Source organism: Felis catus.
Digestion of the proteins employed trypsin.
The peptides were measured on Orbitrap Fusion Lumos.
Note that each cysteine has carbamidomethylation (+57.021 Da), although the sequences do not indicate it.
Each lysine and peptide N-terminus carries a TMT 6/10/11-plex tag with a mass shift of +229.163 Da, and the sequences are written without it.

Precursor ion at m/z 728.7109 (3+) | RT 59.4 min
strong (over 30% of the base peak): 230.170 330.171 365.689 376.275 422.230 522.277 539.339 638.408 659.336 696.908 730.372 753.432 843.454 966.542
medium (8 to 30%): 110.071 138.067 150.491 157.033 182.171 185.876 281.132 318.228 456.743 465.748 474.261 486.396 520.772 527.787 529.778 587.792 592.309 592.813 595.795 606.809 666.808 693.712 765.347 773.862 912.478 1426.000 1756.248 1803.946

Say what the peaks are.
376.275 = y1 +K; 539.339 = y2 +Y; 638.408 = y3 +V; 753.432 = y4 +D; 966.542 = y6 +NV; 522.277 = b2 +YE; 659.336 = b3 +H; 330.171 = b3^2; 730.372 = b4 +A; 365.689 = b4^2; 843.454 = b5 +L; 422.230 = b5^2; 465.748 = b6^2 +S; 529.778 = b7^2 +Q; 666.808 = b9^2 +CN; 773.862 = b11^2 +VD; 912.478 = b6-H2O; 456.743 = b6-H2O^2; 520.772 = b7-H2O^2; 765.347 = b11-NH3^2; 110.071 = H immonium; 230.170 = cleaved tag

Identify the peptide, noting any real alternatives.
YEHALSQCNVDVYK [confident]

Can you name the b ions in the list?
b2, b3, b4, b5, b6, b7, b9 and b11.